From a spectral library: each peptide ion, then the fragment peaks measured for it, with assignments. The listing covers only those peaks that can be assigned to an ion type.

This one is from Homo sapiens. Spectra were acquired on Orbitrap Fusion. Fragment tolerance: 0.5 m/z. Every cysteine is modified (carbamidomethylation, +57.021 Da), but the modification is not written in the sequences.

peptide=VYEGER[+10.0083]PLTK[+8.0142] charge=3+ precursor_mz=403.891
136.09;100 = Imm-Y
155.08;11 = y1
235.13;16 = a2
238.12;4 = y2-H2O
256.15;8 = y2
409.76;4 = y7 2+
466.29;6 = y4
614.39;2 = y5-H2O
632.40;3 = y5
761.46;2 = y6
800.48;5 = y7-H2O
801.37;2 = y7-H2O isotope
818.46;23 = y7
819.47;8 = y7 isotope
947.49;14 = y8
948.47;4 = y8 isotope
ID confidence: confident

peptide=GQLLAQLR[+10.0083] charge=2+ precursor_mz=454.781
158.07;12 = a2
167.07;21 = y1-H2O
169.03;55 = b2-NH3
185.13;73 = y1
186.08;100 = b2
298.16;14 = y2
299.14;18 = b3
408.31;11 = y3-H2O
426.21;23 = y3
497.31;92 = y4
498.27;30 = y4 isotope
610.40;86 = y5
723.42;86 = y6
ID confidence: confident

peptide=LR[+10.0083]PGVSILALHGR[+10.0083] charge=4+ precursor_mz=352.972
185.14;51 = y1
190.11;47 = y3 2+
224.16;9 = y2-H2O
242.20;45 = y2
262.18;17 = b2-H2O
280.22;57 = b2
282.28;31 = y5 2+
361.17;27 = y3-H2O
379.21;79 = y3
380.26;8 = y3 isotope
406.27;29 = a4
434.31;100 = b4
435.27;21 = b4 isotope
492.32;66 = y4
493.31;14 = y4 isotope
533.37;16 = b5
563.32;95 = y5
564.31;22 = y5 isotope
575.39;15 = b11-H2O 2+
620.39;16 = b6
676.41;64 = y6
677.44;20 = y6 isotope
ID confidence: confident

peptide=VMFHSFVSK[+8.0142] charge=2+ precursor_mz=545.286
104.09;25 = Imm-M
110.02;58 = Imm-H
120.05;45 = Imm-F
137.08;95 = y1-H2O
155.08;100 = y1
203.08;81 = a2
213.11;11 = b2-H2O
224.15;20 = y2-H2O
231.08;26 = b2
242.12;51 = y2
341.18;21 = y3
356.73;54 = y6 2+
488.26;27 = y4
575.30;38 = y5
576.30;11 = y5 isotope
712.38;34 = y6
713.31;17 = y6 isotope
731.27;11 = b6-H2O
749.35;16 = b6
848.37;16 = b7
859.42;39 = y7
860.42;17 = y7 isotope
ID confidence: confident

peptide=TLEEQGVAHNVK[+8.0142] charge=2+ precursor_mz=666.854
137.12;19 = y1-H2O
155.05;11 = y1
187.12;100 = a2
197.14;5 = b2-H2O
215.08;37 = b2
344.11;10 = b3
351.14;8 = y3-NH3
368.19;12 = y3
505.33;15 = y4
576.37;25 = y5
577.40;6 = y5 isotope
675.37;7 = y6
732.47;28 = y7
733.41;14 = y7 isotope
740.38;5 = b7-NH3
843.44;15 = y8-NH3
844.46;6 = y8-NH3 isotope
860.49;13 = y8
861.51;5 = y8 isotope
971.53;8 = y9-H2O
989.41;22 = y9
990.39;10 = y9 isotope
1100.48;7 = y10-H2O
1118.52;29 = y10
1119.50;15 = y10 isotope
ID confidence: confident

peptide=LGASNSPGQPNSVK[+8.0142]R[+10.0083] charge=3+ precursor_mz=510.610
167.10;3 = y1-H2O
171.10;31 = b2
185.11;21 = y1
242.15;7 = b3
283.10;19 = y7 3+
321.27;5 = y2
359.65;11 = y6 2+
420.37;4 = y3
443.17;5 = b5
452.20;4 = y8 2+
500.90;42 = y9 2+
507.33;10 = y4
513.22;5 = b6-NH3
544.43;11 = y10 2+
621.38;7 = y5
622.46;3 = y5 isotope
684.38;3 = b8
708.94;8 = y14 2+
718.42;100 = y6
719.43;26 = y6 isotope
846.45;6 = y7
903.49;17 = y8
904.52;6 = y8 isotope
1000.51;42 = y9
1001.51;18 = y9 isotope
1087.53;5 = y10
1088.44;3 = y10 isotope
ID confidence: confident